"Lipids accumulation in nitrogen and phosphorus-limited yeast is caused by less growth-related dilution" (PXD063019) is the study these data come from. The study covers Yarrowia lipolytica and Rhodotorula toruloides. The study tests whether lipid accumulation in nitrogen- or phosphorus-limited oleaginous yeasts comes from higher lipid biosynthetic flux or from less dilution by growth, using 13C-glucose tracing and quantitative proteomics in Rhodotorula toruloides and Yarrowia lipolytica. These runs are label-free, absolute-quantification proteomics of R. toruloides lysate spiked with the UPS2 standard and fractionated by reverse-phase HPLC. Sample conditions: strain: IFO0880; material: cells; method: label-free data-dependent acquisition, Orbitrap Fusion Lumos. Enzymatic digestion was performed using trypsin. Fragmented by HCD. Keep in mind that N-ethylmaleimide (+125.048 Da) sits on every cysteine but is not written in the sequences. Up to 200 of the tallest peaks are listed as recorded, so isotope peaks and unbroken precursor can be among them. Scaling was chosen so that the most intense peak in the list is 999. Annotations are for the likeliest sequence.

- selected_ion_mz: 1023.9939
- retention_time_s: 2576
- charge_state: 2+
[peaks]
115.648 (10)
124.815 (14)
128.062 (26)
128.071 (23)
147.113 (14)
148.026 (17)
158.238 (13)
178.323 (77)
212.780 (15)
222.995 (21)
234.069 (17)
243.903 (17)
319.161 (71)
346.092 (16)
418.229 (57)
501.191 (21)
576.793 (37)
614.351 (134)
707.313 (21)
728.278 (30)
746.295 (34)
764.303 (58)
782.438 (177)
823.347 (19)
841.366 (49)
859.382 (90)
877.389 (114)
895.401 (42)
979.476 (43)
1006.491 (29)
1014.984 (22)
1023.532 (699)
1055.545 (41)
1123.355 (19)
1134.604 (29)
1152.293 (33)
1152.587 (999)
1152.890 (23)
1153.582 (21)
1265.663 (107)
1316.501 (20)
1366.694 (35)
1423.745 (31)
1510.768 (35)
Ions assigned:
y12: 1152.59
y8: 782.44
y6: 614.35
b10-18: 877.39
y13: 1265.66
y3: 319.16
b9-18: 764.30
y4: 418.23
b10: 895.40
y11: 1055.55
y12^2: 576.79
y16: 1510.77
y15: 1423.75
parent-18^2: 1014.98
y12 iso1: 1153.58
y1: 147.11
Matches:
1. STSSSSSGTLPGSEPAPVVGDK | good
Mods: none
Backbone bonds with an ion: 10 of 21
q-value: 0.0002
Observed mass: 2045.973 Da
Stretches of unproven order: S1-S6, G8-T9, G12-E14, P15-A16, P17-V18, G20-D21